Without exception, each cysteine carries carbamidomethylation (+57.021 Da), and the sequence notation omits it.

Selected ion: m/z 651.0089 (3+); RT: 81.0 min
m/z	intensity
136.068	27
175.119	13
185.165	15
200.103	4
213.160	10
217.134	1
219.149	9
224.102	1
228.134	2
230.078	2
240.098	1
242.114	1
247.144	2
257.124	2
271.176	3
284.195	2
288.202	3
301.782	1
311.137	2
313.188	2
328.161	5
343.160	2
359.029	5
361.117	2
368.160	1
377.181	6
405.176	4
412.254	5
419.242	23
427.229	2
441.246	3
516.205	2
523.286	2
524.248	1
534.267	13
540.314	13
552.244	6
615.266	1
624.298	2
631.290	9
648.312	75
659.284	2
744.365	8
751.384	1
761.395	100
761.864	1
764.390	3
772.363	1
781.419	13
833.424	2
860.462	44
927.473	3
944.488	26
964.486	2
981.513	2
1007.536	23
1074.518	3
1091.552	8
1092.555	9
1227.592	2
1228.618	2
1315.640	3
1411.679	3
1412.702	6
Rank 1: VLAQQPSGYFVLNDMLR
Confidence: almost certain, 99%
Modified residues: none; Monoisotopic mass: 1950.0033 Da; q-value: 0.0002; Source protein: Uncharacterized protein (SMACR_01977, A0A8S8ZPR4); Precursor neutral mass: 1950.005 Da; Termini: one end was not made by the enzyme
Peak labels: y1 (175.119), a2 (185.165), AQ internal (200.103), b2 (213.160), FV-CO internal (219.149), PSG-H2O internal (224.102), LN internal (228.134), ND internal (230.078), PSG internal (242.114), FV internal (247.144), QQ internal (257.124), y2-NH3 (271.176), b3 (284.195), y2 (288.202), YF internal (311.137), LAQ internal (313.188), AQQ internal (328.161), LND internal (343.160), NDM internal (361.117), GYF internal (368.160), PSGY internal (405.176), b4 (412.254), y3 (419.242), LAQQ internal (441.246), b5-NH3 (523.286), y4 (534.267), b5 (540.314), PSGYF internal (552.244), y5-NH3 (631.290), y5 (648.312), y6-NH3 (744.365), y6 (761.395), y13-NH3++ (761.864), b8-NH3 (764.390), b8 (781.419), y7 (860.462), b9 (944.488), y8 (1007.536), b10-NH3 (1074.518), b10 (1091.552), b10 isotope (1092.555)

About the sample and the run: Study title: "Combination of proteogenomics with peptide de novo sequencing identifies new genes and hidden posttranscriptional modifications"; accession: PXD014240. Sample species: Sordaria macrospora. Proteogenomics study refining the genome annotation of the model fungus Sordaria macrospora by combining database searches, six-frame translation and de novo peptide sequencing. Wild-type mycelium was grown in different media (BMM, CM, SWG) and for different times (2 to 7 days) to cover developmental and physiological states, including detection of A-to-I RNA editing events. Sample conditions: strain: R19027 (wild type); genotype: wild type; genome: PRJNA391581; material: mycelium; time: 7 days; medium: BMM liquid medium; method: trypsin digestion, pH 8. Digested with trypsin.